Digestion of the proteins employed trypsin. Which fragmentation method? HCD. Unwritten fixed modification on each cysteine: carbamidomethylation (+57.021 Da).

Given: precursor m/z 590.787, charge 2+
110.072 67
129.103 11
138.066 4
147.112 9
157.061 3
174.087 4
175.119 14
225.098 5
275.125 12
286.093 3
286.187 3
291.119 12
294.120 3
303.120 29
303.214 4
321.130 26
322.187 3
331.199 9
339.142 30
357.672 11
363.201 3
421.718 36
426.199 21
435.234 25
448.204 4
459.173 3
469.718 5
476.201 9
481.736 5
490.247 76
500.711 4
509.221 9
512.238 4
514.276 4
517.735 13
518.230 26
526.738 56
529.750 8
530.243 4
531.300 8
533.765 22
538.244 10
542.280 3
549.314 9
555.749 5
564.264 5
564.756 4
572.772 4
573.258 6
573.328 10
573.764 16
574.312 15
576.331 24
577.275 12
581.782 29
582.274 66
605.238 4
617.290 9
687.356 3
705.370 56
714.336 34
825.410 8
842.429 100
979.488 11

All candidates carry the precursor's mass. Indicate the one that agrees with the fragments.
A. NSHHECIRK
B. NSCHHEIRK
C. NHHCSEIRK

Answer: A, NSHHECIRK. b and y ions matched to peaks: 13 for A, 6 for B and 4 for C.

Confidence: 99%
Explained peaks:
* 842.429 = y6
* 490.247 = y7^2
* 110.072 = imm. H
* 582.274 = prec-17^2
* 705.370 = y5
* 421.718 = y6^2
* 339.142 = b3
* 581.782 = prec-18^2
* 321.130 = b3-18
* 576.331 = y4
* 533.765 = y8^2
* 517.735 = b8^2
* 275.125 = int(HH)
* 129.103 = y1-18
* 979.488 = y7
* 476.201 = b4
* 147.112 = y1
* 509.221 = b8-17^2
* 825.410 = y6-17
* 225.098 = int(SH)
* 481.736 = y7-17^2
* 303.214 = y2
* 174.087 = a2
* 605.238 = b5
* 448.204 = a4
* 286.187 = y2-17
* 294.120 = b5-18^2
* 459.173 = b4-17
* 687.356 = y5-18